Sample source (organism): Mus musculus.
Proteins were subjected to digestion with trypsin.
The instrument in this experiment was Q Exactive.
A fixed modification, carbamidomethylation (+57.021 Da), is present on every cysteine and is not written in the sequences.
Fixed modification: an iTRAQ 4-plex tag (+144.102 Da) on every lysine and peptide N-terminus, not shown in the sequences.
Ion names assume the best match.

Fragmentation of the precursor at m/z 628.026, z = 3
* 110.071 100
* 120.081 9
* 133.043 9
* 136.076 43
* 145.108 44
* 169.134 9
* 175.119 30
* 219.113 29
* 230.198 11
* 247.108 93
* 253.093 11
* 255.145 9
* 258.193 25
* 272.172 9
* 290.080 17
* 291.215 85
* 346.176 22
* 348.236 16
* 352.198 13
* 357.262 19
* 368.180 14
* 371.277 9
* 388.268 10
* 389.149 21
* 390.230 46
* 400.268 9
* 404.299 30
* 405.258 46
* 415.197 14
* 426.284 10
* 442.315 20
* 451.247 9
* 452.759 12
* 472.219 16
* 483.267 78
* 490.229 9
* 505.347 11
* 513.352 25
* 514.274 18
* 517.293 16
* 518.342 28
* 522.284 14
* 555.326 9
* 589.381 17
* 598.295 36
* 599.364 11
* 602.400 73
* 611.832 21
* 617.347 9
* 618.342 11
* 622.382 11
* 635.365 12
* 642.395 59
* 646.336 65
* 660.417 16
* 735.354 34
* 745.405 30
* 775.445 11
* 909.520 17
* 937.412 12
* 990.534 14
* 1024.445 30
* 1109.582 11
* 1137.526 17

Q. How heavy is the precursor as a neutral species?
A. 1881.056 Da, calculated as (m/z − 1.00728) × 3.

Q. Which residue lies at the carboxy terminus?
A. Lysine, written K.

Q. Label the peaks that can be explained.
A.
- 291.215: y1
- 348.236: y2
- 405.258: y3
- 518.342: y4
- 589.381: y5
- 660.417: y6
- 775.445: y7
- 990.534: y9
- 258.193: b1
- 371.277: b2
- 442.315: b3
- 513.352: b4
- 642.395: b5
- 390.230: b6 2+
- 611.832: b10 2+
- 230.198: a1
- 110.071: immonium H
- 145.108: cleaved tag

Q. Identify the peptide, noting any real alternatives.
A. {"ILAAEHLSQDAALGGK": "99%"}

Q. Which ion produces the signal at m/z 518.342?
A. Peak m/z 518.342 -> y4: the last 4 residues (LGGK), charge 1+.

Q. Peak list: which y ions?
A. y1, y2, y3, y4, y5, y6, y7 and y9.

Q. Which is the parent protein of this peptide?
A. Sterol-4-alpha-carboxylate 3-dehydrogenase, decarboxylating (Nsdhl, Q9R1J0), residues 237 to 252.